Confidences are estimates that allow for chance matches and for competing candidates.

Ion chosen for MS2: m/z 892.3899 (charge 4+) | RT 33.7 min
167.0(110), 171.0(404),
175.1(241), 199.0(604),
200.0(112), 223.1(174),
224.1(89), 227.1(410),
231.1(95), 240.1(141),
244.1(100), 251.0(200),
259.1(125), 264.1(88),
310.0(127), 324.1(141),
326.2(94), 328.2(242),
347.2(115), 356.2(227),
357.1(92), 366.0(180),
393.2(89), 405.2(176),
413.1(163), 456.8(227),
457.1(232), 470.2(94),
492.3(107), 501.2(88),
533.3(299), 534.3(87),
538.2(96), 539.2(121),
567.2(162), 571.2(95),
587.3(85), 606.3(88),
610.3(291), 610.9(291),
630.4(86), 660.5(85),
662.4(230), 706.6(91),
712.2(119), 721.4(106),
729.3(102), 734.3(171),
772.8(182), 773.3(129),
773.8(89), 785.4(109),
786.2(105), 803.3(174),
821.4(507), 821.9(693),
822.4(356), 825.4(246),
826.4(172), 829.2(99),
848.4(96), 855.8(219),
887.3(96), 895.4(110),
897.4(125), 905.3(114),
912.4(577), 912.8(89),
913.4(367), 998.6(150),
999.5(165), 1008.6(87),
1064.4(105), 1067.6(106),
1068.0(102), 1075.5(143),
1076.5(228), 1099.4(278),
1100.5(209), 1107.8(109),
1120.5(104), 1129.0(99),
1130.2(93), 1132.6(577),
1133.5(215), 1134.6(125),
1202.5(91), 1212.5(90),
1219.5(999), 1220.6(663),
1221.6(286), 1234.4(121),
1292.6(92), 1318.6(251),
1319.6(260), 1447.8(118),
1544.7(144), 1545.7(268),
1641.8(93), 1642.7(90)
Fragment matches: 175.1 = y1 +R | 405.2 = y3 +TE | 533.3 = y4 +K | 662.4 = y5 +E | 825.4 = y6 +Y | 912.4 = y7 +S | 456.8 = y7++ | 1075.5 = y8 +Y | 1132.6 = y9 +G | 1219.5 = y10 +S | 610.3 = y10++ | 1318.6 = y11 +V | 1447.8 = y12 +E | 1544.7 = y13 +P | 1641.8 = y14 +P | 199.0 = b2 +TP | 328.2 = b3 +E | 457.1 = b4 +E | 571.2 = b6 +GG | 734.3 = b7 +Y | 821.4 = b8 +S | 1099.4 = b10 +YD | 1212.5 = b11 +I | 895.4 = y7-NH3 | 1129.0 = y20-H3PO4++ | 803.3 = b8-H2O | 171.0 = a2 | 534.3 = y4 isotope | 1100.5 = b10 isotope | 1133.5 = y9 isotope | 1220.6 = y10 isotope | 1642.7 = y14 isotope
Candidates: {"TPEEGGYSYDISEKTTS(ph)PPEVSGYSYEKTER": "95%"}
Modified residues: phosphorylation on S17
Chemical formula: C151H225N36O62P
Monoisotopic mass: 3565.5298 Da
Intensity explained: 47%
Measured neutral mass: 3565.530 Da
Residues the ladder does not order: T1-P2, Y9-D10, S12-S17, T29-E30

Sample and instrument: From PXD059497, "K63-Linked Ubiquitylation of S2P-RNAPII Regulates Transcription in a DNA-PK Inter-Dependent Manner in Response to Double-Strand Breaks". The origin of the sample is Homo sapiens. Experimental condition: strain: U2OS; material: cell lysate immunoprecipitate; treatment: neocarzinostatin; time: 30 min; antibody: S2P-RNAPII; extract: immunoprecipitation, on-bead digestion. Proteins were digested with trypsin. Peptides were fragmented with HCD and the spectra were recorded on Orbitrap Fusion Lumos. Fragments were measured at unit resolution, so match them within 0.5 m/z.